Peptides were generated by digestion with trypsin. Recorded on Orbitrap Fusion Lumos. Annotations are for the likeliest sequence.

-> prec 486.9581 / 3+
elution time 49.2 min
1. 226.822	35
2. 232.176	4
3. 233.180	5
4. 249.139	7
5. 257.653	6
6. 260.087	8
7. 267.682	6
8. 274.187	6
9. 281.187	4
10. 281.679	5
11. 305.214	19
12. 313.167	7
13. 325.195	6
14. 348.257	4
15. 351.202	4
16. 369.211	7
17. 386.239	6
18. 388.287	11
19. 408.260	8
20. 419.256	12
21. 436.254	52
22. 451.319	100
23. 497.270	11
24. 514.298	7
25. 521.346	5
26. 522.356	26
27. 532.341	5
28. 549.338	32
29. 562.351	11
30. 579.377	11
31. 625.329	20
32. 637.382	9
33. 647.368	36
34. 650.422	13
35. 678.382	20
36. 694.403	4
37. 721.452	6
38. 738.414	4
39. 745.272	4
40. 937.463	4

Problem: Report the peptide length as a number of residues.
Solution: Peptide length = 11 residues.

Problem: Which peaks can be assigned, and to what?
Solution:
451.319: y1+
579.377: y2+
721.452: y4+
369.211: b4+
497.270: b5+
625.329: b6+
738.414: b7+
562.351: y2-NH3+
281.679: y2-NH3++
351.202: b4-H2O+
305.214: cleaved tag

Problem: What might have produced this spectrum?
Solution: PLSAQQLAAQK(tmtpro)
Chance of being right: 0.99

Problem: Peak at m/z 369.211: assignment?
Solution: The signal at m/z 369.211 corresponds to b4+, namely the first 4 residues (PLSA), charge 1+.